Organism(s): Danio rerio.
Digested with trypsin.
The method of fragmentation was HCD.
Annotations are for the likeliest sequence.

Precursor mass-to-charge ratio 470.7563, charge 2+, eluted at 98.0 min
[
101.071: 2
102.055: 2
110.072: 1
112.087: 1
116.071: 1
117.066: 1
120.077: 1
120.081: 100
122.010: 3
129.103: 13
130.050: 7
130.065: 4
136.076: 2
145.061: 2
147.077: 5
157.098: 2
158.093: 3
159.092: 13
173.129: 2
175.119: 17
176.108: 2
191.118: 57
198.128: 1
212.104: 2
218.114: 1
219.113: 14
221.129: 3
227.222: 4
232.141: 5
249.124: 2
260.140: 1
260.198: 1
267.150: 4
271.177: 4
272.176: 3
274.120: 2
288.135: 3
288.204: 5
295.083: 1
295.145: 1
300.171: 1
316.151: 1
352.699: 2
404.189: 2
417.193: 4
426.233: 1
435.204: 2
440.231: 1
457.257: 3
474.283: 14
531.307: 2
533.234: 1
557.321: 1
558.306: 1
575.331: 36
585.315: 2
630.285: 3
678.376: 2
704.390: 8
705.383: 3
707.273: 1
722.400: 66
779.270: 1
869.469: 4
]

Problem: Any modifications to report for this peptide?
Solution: No, nothing to report.

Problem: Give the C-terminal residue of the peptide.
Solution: R, that is, arginine.

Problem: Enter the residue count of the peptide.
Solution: 7 residues.

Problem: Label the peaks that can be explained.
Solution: 175.119 is y1 +R, 288.204 is y2 +L, 474.283 is y3 +W, 575.331 is y4 +T, 722.400 is y5 +F, 869.469 is y6 +F, 219.113 is b2 +AF, 158.093 is y1-17, 271.177 is y2-17, 457.257 is y3-17, 557.321 is y4-18, 558.306 is y4-17, 704.390 is y5-18, 352.699 is y5-18(2+), 426.233 is y6-18(2+), 191.118 is a2, 221.129 is int FT-28, 249.124 is int FT, 260.140 is int TW-28, 267.150 is int FF-28, 272.176 is int WL-28, 288.135 is int TW, 295.145 is int FF, 300.171 is int WL, 417.193 is int FTW-18, 435.204 is int FTW, 112.087 is immonium R-17, 120.081 is immonium F, 159.092 is immonium W

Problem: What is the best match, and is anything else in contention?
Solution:
- AFFTWLR: 99%

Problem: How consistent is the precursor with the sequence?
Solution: Theoretical m/z 470.7556; mass error +1.5 ppm.